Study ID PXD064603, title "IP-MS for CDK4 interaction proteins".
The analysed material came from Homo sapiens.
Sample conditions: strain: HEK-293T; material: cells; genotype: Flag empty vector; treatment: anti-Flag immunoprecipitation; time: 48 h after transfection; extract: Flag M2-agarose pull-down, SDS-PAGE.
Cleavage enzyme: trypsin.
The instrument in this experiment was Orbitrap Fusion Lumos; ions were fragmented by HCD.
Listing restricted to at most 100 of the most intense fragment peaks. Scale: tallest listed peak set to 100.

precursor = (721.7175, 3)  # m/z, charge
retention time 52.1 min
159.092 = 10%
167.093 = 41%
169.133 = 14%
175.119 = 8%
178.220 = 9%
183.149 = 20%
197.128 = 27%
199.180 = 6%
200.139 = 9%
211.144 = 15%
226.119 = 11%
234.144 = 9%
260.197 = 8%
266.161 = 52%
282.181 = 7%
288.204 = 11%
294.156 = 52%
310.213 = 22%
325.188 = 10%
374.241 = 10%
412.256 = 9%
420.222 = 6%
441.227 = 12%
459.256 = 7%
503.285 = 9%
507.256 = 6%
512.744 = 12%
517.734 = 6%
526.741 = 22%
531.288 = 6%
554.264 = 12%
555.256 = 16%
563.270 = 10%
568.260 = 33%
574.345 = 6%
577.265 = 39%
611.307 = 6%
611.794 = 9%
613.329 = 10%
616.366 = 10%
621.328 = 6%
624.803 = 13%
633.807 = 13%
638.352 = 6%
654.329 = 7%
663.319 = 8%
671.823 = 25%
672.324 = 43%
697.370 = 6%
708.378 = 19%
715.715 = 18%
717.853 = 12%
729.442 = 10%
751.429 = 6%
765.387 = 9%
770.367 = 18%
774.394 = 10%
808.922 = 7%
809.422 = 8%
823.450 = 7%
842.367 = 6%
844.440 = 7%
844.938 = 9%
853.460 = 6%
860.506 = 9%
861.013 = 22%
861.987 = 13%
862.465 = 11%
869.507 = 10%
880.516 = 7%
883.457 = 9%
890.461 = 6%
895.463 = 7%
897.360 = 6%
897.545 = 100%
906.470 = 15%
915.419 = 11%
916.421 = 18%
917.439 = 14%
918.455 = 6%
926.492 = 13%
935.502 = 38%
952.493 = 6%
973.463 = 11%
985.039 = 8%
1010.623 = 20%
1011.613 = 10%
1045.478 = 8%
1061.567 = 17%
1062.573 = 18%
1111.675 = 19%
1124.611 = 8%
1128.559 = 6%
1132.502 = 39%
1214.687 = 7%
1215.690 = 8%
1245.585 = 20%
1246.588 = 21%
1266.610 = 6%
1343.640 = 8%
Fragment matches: 260.197 [y2], 374.241 [y3], 503.285 [y4], 616.366 [y5], 897.545 [y8], 1010.623 [y9], 1111.675 [y10], 935.502 [y17^2+], 985.039 [y18^2+], 294.156 [b2], 441.227 [b3], 915.419 [b8], 526.741 [b9^2+], 577.265 [b10^2+], 1266.610 [b11], 633.807 [b11^2+], 717.853 [b13^2+], 774.394 [b14^2+], 895.463 [b16^2+], 952.493 [b17^2+], 880.516 [y8-NH3], 853.460 [y16-NH3^2+], 926.492 [y17-H2O^2+], 517.734 [b9-H2O^2+], 568.260 [b10-H2O^2+], 624.803 [b11-H2O^2+], 765.387 [b14-H2O^2+], 167.093 [a1], 266.161 [a2], 715.715 [precursor-H2O^3+], 183.149 [int(LP-CO)], 211.144 [int(LP)], 282.181 [int(LPA)], 638.352 [int(PALLEN)], 159.092 [immonium W]
Proposed sequence: H[+57.0215]VFWGSGSHTLPALLENLK
How sure: 0.80
Runners-up: [+57.0215]-HVFWGSGSHTLPALLENLK, probability 0.05
Localization is not certain.
Organism: Homo sapiens
Neutral mass: 2162.131 Da